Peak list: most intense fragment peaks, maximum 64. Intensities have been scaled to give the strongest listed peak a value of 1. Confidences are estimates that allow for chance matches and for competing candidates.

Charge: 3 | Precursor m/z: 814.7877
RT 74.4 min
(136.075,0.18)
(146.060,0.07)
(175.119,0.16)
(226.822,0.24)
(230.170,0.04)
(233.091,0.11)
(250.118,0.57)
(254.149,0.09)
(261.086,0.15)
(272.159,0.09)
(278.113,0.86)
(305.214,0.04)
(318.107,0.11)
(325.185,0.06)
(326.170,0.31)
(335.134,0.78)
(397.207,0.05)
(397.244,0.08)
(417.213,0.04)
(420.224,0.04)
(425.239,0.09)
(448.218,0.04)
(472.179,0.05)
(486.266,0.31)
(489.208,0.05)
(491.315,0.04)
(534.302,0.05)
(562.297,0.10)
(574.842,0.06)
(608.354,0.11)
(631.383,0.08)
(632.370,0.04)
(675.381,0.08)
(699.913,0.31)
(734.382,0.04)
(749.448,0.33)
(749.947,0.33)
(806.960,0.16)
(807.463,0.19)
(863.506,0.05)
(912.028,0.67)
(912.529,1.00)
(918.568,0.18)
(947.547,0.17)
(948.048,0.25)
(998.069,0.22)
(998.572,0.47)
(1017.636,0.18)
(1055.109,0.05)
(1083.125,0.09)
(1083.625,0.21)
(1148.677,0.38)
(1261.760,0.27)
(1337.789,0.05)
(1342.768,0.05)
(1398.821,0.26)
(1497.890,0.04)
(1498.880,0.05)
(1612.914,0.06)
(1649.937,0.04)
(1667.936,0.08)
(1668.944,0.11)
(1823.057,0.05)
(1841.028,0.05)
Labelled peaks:
136.075: imm(Y)
175.119: y1
250.118: a2
254.149: int. GIT-H2O
261.086: b2-NH3
272.159: int. GIT
278.113: b2
305.214: whole tag
318.107: b3-NH3
326.170: int. PID
335.134: b3
397.207: int. APID
420.224: a4
425.239: int. PIDV
448.218: b4
486.266: y4
562.297: int. PIDVH
574.842: y7++
631.383: y8++
675.381: int. PIDVHL
699.913: y9++
749.448: y10++
749.947: y10++ isotope
806.960: y11++
807.463: y11++ isotope
863.506: y12++
912.028: y13++
912.529: y13++ isotope
918.568: y5
947.547: y14++
948.048: y14++ isotope
998.069: y15++
998.572: y15++ isotope
1017.636: y6
1083.125: y17++
1083.625: y17++ isotope
1148.677: y7
1261.760: y8
1398.821: y9
1497.890: y10
1612.914: y11
1823.057: y13
Rank 1: NYGITAPIDVHLMVK(tmtpro)PVDR
Confidence in the match: 99%
Formula: C104[13C]7H181N27[15N]2O30S; Backbone bonds with an ion: 15 of 18; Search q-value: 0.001; Neutral mass: 2441.341 Da; Residues the ladder does not order: N1-Y2, P16-D18

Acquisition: Digestion protease: trypsin. Tandem mass spectra were obtained on Orbitrap Fusion Lumos.